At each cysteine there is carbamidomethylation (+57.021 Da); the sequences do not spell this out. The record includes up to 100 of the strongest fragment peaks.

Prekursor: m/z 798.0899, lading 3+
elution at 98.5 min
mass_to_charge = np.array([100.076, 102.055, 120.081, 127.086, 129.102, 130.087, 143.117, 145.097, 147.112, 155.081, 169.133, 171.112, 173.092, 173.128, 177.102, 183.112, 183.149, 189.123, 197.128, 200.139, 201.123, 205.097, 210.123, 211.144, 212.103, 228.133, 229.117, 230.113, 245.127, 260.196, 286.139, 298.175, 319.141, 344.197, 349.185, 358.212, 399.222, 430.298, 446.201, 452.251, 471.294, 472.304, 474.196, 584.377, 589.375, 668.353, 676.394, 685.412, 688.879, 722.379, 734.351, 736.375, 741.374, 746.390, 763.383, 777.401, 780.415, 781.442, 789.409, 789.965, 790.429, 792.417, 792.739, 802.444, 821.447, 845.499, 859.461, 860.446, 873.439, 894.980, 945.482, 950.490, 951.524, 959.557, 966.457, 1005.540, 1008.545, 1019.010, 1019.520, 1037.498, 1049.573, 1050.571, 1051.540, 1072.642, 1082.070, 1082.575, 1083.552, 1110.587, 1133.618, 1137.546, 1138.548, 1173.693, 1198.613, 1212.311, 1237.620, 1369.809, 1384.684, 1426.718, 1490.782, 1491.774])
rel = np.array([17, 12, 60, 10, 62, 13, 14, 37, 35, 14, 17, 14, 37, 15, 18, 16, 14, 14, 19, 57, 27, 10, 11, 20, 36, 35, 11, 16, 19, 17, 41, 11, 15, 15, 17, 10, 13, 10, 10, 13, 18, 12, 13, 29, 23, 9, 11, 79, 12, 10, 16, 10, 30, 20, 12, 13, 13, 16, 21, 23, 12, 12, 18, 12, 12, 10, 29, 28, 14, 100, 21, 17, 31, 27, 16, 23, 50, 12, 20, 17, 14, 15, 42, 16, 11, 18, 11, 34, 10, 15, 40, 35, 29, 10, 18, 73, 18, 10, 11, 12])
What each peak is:
- y1, 147.112
- y2, 260.196
- y4, 430.298
- y8, 845.499
- y9, 1005.540
- y10, 1133.618
- y13, 1490.782
- y14^2, 802.444
- y15^2, 859.461
- y16^2, 894.980
- y17^2, 951.524
- y18^2, 1008.545
- y19^2, 1082.070
- y20^2, 1110.587
- b2, 173.092
- b3, 230.113
- y1-H2O, 129.102
- y1-NH3, 130.087
- b2-H2O, 155.081
- b3-H2O, 212.103
- b5-NH3, 474.196
- a2, 145.097
- parent-NH3^3, 792.417
- internal GFN, 319.141
- imm. E, 102.055
- imm. F, 120.081
- y19^2 M+1, 1082.575
- y13 M+1, 1491.774
Candidate peptides:
1) ATGFNIANIDLEKCSITNGILK: 99%
Mods: only the fixed ones; Molecular formula: C104H174N28O34S; Bonds covered: 14 of 21; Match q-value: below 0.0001; Residues the ladder does not order: A1-T2, D10-E12, S15-N18, G19-I20
Likely interfering peptide: QVPVTLEQIPVFVK, 2+, precursor 798.97. Ions: b2 228.133, y8 959.557, y9 1072.642, y10 1173.693, y12 1369.809

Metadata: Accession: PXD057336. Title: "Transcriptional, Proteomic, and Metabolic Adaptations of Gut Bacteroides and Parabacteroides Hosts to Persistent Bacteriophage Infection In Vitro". The protein sample was treated with trypsin for digestion. Mass spectrometer: Orbitrap Exploris 480. Fragmentation method: HCD.